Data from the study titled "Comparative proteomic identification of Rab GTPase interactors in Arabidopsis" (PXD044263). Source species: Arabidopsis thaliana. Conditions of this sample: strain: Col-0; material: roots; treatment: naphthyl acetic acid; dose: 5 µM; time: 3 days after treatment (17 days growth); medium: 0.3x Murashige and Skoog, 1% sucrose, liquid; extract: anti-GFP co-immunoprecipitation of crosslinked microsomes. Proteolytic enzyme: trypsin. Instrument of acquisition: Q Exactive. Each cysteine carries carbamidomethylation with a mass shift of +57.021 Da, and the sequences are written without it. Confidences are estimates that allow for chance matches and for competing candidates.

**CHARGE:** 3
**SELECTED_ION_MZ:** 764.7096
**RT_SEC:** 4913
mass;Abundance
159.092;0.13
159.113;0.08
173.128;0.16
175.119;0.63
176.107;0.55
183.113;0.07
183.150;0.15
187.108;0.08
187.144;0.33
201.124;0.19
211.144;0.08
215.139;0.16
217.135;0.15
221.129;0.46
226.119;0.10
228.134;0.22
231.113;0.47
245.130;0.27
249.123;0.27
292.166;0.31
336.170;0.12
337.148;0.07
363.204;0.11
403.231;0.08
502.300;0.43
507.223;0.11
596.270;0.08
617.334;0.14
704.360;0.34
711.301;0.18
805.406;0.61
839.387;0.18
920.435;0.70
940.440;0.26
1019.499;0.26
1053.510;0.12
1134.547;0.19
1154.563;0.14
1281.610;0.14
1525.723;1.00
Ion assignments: int TV-CO (173.128), y1 (175.119), int TV-H2O (183.113), int TV (201.124), int PF-CO (217.135), a2 (221.129), int VGA (228.134), b2-H2O (231.113), int PF (245.130), b2 (249.123), int YK (292.166), int AYK (363.204), y3 (403.231), y4 (502.300), int PFFD (507.223), y6 (704.360), y7 (805.406), y8 (920.435), y9 (1019.499), y11 (1281.610), y13 (1525.723)
Candidates:
- FTVGAYKPFFDVDTSDVVER (99%)
Mods: none | Elemental formula: C106H154N24O33 | Monoisotopic mass: 2291.1110 Da | Intensity explained: 69% | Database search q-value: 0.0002 | Residues whose order the peaks leave open: F1-T2, V3-K7, P8-F9, F10-D11, S15-D16, V18-E19